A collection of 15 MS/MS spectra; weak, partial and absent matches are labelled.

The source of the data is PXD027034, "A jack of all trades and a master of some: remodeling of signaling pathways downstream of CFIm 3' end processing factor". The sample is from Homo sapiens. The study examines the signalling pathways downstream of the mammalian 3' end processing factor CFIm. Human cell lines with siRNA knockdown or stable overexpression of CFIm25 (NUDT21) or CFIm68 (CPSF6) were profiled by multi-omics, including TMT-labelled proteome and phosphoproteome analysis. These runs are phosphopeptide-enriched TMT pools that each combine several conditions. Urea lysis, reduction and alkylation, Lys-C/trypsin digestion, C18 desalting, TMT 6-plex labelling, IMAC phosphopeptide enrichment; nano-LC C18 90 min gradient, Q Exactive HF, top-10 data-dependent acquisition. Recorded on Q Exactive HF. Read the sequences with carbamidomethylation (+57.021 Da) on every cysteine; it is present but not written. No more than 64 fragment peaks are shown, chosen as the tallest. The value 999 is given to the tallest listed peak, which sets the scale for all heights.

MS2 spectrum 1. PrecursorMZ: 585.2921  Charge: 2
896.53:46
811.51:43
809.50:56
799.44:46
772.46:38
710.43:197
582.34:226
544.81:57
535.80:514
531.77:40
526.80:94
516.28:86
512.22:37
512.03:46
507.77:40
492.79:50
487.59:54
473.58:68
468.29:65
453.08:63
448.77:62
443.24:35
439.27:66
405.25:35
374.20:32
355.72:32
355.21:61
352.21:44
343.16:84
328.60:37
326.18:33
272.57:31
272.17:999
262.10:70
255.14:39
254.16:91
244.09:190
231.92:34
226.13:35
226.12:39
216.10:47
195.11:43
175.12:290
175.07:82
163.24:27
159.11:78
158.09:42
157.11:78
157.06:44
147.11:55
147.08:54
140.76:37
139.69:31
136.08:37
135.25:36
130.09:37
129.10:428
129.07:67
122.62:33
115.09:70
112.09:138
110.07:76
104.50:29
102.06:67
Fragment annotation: no assignments
Rank 1: no peptide assigned

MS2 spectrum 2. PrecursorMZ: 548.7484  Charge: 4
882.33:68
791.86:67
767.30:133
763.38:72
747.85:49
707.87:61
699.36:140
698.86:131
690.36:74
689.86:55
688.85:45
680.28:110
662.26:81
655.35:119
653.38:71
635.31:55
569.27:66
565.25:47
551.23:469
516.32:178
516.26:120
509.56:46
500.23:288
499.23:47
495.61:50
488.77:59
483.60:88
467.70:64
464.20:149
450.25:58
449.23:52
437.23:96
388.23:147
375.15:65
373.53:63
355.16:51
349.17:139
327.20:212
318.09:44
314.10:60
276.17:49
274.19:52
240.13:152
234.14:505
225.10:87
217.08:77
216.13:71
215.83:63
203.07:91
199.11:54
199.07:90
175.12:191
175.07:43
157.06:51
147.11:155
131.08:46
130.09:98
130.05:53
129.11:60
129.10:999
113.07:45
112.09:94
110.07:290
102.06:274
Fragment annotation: no assignments
Rank 1: unidentified

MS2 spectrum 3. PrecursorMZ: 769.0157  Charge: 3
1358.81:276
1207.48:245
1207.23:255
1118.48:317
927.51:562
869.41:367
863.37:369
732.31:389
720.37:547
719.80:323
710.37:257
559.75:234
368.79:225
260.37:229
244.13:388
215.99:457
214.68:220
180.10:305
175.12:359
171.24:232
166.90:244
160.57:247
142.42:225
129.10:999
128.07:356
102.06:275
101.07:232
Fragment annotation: no assignments
Rank 1: unassigned

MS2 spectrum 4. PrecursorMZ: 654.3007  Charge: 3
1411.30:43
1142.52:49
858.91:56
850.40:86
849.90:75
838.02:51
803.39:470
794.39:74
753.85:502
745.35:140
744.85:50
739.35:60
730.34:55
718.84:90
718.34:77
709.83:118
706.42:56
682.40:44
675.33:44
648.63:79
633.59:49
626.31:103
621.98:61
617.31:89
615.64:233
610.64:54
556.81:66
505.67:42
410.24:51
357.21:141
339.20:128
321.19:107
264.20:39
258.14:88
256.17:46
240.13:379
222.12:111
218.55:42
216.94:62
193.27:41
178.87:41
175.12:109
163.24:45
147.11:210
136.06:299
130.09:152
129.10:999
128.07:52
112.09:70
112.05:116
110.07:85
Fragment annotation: no assignments
Rank 1: unassigned

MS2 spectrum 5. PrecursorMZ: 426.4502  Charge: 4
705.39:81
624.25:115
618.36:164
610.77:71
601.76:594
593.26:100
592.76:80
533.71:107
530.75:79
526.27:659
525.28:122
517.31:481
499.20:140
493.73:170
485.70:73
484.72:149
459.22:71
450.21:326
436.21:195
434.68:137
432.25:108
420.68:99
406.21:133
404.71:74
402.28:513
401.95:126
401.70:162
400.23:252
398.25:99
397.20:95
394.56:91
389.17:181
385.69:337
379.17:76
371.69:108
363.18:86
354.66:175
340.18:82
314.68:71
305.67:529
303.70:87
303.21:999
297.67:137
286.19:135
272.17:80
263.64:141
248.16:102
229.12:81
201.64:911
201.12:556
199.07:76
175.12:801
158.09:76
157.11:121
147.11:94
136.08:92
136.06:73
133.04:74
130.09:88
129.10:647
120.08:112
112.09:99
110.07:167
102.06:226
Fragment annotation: no assignments
Rank 1: none found

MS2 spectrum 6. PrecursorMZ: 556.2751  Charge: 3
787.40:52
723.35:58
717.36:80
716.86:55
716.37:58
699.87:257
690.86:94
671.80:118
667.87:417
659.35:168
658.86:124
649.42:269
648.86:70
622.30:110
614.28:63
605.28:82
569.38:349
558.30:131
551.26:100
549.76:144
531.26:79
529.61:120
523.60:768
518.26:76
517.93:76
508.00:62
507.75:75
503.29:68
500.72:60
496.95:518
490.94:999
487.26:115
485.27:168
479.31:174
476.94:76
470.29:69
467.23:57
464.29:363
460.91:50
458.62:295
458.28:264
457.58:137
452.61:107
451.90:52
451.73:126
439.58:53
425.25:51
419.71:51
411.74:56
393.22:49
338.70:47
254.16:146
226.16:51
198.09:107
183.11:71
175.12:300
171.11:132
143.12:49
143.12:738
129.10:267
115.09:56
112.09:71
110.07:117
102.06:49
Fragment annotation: no assignments
Rank 1: no reliable match

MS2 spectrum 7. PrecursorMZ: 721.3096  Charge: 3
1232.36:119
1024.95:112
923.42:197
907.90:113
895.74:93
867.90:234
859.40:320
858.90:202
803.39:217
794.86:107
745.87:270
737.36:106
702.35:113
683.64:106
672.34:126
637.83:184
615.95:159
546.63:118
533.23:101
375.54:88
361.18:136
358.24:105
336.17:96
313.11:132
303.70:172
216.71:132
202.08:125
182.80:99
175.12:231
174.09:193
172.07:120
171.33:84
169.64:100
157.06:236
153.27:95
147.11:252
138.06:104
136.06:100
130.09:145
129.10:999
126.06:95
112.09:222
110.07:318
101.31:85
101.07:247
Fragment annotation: no assignments
Rank 1: no confident match

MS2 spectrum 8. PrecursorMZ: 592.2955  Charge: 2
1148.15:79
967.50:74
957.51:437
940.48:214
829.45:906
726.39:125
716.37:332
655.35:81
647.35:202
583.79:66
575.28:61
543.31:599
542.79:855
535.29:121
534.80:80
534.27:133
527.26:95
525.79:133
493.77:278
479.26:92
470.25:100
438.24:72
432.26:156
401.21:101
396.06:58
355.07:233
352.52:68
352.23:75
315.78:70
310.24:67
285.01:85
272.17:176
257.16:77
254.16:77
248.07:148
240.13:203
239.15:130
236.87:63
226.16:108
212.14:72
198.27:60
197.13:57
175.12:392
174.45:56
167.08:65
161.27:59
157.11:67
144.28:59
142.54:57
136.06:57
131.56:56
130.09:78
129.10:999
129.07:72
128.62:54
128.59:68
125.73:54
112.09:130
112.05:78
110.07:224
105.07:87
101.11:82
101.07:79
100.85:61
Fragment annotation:
| m/z | ion |
|---|---|
| 175.12 | y1 +R |
| 432.26 | y4 +GTV |
| 647.35 | y6 +SQ |
| 257.16 | b2 +KQ |
| 157.11 | y1-H2O |
| 716.37 | y7-H3PO4 |
| 829.45 | y8-H3PO4 |
| 957.51 | y9-H3PO4 |
| 479.26 | y9-H3PO4 2+ |
| 239.15 | b2-H2O |
| 240.13 | b2-NH3 |
| 352.23 | b3-H2O |
| 101.11 | a1 |
| 543.31 | parent-H3PO4 2+ |
| 583.79 | parent-NH3 2+ |
| 101.07 | immonium Q |
| 112.09 | immonium R-NH3 |
Rank 1: KQLS(ph)SQGTVR
Match confidence: confident
Explained intensity: 40%; Bond coverage: 4 of 9; Protein's organism: Homo sapiens

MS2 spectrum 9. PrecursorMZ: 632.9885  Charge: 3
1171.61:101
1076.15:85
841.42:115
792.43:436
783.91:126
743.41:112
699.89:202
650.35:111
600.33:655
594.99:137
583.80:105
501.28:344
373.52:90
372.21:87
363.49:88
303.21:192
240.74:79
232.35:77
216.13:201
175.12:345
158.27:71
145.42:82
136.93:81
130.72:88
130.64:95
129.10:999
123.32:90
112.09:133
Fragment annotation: no assignments
Rank 1: no peptide assigned

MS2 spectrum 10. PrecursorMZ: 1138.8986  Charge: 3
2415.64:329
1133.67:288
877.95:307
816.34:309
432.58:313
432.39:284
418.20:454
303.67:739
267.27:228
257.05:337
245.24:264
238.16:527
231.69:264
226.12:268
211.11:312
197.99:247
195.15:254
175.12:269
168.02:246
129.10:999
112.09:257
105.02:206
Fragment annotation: no assignments
Rank 1: not identified

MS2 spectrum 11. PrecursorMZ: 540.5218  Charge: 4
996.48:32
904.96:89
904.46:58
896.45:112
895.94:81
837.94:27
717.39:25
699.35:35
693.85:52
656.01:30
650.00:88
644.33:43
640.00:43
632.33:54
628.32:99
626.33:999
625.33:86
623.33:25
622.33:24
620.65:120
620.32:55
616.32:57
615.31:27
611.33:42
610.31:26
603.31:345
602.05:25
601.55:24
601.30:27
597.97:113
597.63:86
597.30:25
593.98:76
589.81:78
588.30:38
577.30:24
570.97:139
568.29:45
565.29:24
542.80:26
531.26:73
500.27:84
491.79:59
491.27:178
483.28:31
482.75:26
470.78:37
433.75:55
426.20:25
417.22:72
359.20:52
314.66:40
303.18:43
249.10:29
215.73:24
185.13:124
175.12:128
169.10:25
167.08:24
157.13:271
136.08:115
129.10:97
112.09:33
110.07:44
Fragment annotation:
| m/z | ion |
|---|---|
| 175.12 | y1 +R |
| 303.18 | y3 +GA |
| 417.22 | y4 +N |
| 531.26 | y5 +N |
| 628.32 | y6 +P |
| 314.66 | y6 2+ |
| 699.35 | y7 +A |
| 996.48 | y10 +PAE |
| 693.85 | y13 2+ +PRH |
| 570.97 | y16 3+ +PAR |
| 185.13 | b2 +LA |
| 717.39 | b14-H3PO4 2+ |
| 157.13 | a2 |
| 110.07 | immonium H |
| 112.09 | immonium R-NH3 |
Rank 1: LAPS(ph)PARPRHPAEAPNNGAR
Match confidence: confident
Explained intensity: 24%; Bond coverage: 10 of 19; Protein's organism: Homo sapiens

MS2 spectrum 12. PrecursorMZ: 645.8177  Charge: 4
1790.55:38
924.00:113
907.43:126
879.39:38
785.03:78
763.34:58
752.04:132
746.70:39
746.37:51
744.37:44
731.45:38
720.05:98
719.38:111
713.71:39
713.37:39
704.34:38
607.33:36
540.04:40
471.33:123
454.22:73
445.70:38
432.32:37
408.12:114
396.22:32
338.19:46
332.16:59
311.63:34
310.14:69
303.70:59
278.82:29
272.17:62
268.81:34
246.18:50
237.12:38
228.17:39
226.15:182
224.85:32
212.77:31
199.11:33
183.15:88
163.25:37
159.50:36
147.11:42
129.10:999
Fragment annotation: no assignments
Rank 1: no reliable match

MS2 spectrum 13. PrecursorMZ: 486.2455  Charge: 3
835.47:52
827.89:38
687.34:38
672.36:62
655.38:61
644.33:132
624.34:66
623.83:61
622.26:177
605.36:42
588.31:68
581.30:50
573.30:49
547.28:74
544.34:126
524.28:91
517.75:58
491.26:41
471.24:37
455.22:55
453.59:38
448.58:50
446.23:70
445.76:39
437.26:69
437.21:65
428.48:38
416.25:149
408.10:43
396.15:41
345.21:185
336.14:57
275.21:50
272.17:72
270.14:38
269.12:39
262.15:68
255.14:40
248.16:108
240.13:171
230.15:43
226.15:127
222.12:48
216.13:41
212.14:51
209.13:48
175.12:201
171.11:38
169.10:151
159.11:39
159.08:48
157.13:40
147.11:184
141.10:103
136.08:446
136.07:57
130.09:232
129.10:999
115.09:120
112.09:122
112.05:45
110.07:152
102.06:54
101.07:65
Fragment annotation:
| m/z | ion |
|---|---|
| 147.11 | y1 +K |
| 248.16 | y2 +T |
| 345.21 | y3 +P |
| 416.25 | y4 +A |
| 544.34 | y5 +K |
| 835.47 | y7 +YQ |
| 226.15 | b2 +KP |
| 622.26 | b6 |
| 129.10 | y1-H2O |
| 130.09 | y1-NH3 |
| 230.15 | y2-H2O |
| 655.38 | y6-NH3 |
| 209.13 | b2-NH3 |
| 524.28 | b6-H3PO4 |
| 687.34 | b7-H3PO4 |
| 453.59 | parent-H3PO4 3+ |
| 270.14 | int APT |
| 491.26 | int AYQK |
| 101.07 | immonium Q |
| 136.08 | immonium Y |
Rank 1: KPS(ph)SAAYQKAPTK
Match confidence: likely
Alternative assignments: KPSS(ph)AAYQKAPTK - unlikely
These differ only in where the modification sits.
Protein's organism: Homo sapiens

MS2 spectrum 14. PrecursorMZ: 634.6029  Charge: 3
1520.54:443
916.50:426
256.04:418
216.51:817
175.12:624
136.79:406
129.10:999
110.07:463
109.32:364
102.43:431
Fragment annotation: no assignments
Rank 1: not identified

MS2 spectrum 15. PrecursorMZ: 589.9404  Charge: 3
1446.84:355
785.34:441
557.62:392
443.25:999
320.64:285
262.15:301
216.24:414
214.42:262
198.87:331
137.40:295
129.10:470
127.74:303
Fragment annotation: no assignments
Rank 1: none found